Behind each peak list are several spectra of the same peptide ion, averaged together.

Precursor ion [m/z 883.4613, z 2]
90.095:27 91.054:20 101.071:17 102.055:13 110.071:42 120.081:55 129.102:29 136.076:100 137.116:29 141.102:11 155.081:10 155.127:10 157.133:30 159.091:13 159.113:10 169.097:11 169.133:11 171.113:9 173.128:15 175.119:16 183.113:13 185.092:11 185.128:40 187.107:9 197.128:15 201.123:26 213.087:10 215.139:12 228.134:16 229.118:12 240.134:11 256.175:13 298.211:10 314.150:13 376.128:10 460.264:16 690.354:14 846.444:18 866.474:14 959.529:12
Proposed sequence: ALLNSM(+43.01)VIGVTEGFTK(+43.01) 0.60 / other 0.40
Assignments:
- b2, 185.128
- b3, 298.211
- a2, 157.133
- immonium E, 102.055
- immonium F, 120.081

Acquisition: The material is from Escherichia coli. Fragment ions were generated by HCD.